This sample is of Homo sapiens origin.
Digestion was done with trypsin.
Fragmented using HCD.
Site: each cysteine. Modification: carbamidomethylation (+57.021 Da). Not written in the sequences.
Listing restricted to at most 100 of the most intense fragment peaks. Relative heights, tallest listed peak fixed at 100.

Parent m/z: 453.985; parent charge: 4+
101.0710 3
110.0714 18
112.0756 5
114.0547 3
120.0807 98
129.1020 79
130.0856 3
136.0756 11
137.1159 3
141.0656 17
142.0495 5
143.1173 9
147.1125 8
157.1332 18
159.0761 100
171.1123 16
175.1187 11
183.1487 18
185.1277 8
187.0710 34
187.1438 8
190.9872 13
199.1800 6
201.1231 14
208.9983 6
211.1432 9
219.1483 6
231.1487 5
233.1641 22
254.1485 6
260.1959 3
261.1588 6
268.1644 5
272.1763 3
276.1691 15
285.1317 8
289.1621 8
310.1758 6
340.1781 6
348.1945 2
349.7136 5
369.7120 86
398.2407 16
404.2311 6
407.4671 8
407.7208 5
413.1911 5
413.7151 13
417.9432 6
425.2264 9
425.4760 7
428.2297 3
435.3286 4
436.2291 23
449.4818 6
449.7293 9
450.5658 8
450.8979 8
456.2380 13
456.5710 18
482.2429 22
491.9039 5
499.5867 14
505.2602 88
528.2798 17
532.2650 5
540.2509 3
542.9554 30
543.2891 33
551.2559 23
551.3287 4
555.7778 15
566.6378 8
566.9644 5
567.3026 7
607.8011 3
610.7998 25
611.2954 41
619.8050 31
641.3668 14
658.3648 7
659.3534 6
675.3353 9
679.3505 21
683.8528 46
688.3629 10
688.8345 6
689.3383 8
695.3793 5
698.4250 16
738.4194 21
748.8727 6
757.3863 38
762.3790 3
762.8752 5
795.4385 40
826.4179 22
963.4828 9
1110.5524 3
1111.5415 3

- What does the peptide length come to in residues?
  Residues: 14.

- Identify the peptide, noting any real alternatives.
  1) DAIFKQFHFKDFNR [99%]

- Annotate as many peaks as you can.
  175.1187 is y1+ | 289.1621 is y2+ | 436.2291 is y3+ | 551.2559 is y4+ | 679.3505 is y5+ | 340.1781 is y5++ | 826.4179 is y6+ | 413.7151 is y6++ | 963.4828 is y7+ | 482.2429 is y7++ | 1110.5524 is y8+ | 555.7778 is y8++ | 619.8050 is y9++ | 683.8528 is y10++ | 456.2380 is y10+++ | 757.3863 is y11++ | 505.2602 is y11+++ | 542.9554 is y12+++ | 407.4671 is y12++++ | 566.6378 is y13+++ | 425.2264 is y13++++ | 187.0710 is b2+ | 610.7998 is y9-H2O++ | 611.2954 is y9-NH3++ | 675.3353 is y10-NH3++ | 748.8727 is y11-NH3++ | 159.0761 is a2+ | 449.4818 is parent-H2O++++ | 449.7293 is parent-NH3++++ | 157.1332 is int. AI-CO | 185.1277 is int. AI | 233.1641 is int. IF-CO | 261.1588 is int. IF | 276.1691 is int. FK | 285.1317 is int. FH | 404.2311 is int. FKQ | 413.1911 is int. QFH | 101.0710 is imm Q | 110.0714 is imm H | 120.0807 is imm F | 407.7208 is y12++++ iso1 | 425.4760 is y13++++ iso1 | 456.5710 is y10+++ iso1 | 543.2891 is y12+++ iso1